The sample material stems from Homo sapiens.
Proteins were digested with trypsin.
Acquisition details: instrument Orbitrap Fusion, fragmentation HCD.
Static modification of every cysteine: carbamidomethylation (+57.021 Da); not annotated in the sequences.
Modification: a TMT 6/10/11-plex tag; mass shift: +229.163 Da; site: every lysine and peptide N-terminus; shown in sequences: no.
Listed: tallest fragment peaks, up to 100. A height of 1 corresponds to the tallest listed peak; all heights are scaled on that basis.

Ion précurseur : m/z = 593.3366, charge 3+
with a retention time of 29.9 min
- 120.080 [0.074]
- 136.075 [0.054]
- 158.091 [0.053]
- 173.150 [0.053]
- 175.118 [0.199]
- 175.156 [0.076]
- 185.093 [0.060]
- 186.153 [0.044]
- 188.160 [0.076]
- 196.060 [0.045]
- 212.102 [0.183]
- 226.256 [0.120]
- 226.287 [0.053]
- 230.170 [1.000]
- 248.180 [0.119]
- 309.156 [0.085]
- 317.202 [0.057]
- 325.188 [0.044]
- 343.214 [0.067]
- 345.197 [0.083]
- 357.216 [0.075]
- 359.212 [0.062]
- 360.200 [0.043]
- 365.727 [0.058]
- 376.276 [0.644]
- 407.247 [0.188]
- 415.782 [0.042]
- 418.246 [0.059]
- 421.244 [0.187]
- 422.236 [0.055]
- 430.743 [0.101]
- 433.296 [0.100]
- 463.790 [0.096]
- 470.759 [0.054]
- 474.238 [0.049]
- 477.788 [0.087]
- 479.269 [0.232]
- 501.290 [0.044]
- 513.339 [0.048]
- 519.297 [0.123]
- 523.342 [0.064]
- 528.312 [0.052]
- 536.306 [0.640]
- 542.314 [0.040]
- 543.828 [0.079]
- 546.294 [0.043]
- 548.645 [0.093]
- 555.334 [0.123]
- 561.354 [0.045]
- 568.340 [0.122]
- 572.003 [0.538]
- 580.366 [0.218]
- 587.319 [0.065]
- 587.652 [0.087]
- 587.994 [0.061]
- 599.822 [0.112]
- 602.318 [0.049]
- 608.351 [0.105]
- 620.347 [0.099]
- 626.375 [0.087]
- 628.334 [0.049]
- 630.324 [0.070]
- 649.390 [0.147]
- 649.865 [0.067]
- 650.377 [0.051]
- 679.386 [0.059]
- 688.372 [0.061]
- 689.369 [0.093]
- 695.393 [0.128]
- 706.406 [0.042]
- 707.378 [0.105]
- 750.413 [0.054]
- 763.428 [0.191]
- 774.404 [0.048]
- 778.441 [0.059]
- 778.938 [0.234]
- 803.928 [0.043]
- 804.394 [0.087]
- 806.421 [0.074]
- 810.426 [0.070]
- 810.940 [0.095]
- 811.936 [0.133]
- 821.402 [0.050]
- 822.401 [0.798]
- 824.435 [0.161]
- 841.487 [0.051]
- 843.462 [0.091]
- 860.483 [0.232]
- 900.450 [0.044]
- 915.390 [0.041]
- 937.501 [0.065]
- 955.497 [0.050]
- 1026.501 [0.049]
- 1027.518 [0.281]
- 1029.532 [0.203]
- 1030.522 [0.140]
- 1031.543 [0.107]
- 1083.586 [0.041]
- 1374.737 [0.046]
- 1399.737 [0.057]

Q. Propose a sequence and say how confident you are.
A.
#1 RAQQQLEN(deam)GFK	99%

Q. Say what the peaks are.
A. y1 (376.276), y2 (523.342), y3 (580.366), y4 (695.393), y5 (824.435), b4++ (357.216), b5 (841.487), b5++ (421.244), b6++ (477.788), b7++ (542.314), b8++ (599.822), b9++ (628.334), y5-H2O (806.421), b3-NH3 (568.340), imm. F (120.080), tag ion (230.170)

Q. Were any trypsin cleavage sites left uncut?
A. Yes: after R1 (1 in all).

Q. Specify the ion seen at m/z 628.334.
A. m/z 628.334 is assigned as b9++, that is, the first 9 residues (RAQQQLENG), charge 2+.

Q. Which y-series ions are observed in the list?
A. y1, y2, y3, y4 and y5.

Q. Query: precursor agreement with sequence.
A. The calculated m/z equals 593.3369; accordingly, the error equals -0.5 ppm.